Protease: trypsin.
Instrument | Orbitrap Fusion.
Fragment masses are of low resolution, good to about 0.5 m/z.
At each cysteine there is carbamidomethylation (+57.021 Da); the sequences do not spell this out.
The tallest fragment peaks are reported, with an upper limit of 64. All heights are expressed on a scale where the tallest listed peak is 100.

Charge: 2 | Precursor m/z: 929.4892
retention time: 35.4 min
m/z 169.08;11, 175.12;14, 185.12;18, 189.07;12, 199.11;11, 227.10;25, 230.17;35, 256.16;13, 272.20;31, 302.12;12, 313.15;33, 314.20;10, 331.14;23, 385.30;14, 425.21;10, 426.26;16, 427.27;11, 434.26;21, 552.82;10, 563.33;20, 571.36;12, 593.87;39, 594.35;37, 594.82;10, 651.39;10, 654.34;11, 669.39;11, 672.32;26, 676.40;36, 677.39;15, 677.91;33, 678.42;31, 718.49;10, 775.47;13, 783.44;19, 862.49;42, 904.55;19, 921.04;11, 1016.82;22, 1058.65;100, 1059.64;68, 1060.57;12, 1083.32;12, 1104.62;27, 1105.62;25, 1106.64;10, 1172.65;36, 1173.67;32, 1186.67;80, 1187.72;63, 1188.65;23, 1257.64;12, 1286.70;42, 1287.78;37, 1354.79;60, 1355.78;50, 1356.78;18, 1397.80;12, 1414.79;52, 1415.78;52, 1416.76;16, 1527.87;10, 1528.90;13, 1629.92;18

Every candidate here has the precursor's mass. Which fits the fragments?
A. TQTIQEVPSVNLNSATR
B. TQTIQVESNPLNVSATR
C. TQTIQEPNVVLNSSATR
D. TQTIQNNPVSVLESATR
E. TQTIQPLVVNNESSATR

D fits best.

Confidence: 99%
Fragment matches: 175.12 y(1), 230.17 b(2), 313.15 b(3)-18, 331.14 b(3), 426.26 b(4)-18, 434.26 y(4), 563.33 y(5), 669.39 b(6)-17, 676.40 y(6), 677.39 y(6) M+1, 775.47 y(7), 783.44 b(7)-17, 862.49 y(8), 1058.65 y(10), 1059.64 y(10) M+1, 1172.65 y(11), 1173.67 y(11) M+1, 1286.70 y(12), 1287.78 y(12) M+1, 1397.80 y(13)-17, 1414.79 y(13), 1415.78 y(13) M+1, 1527.87 y(14)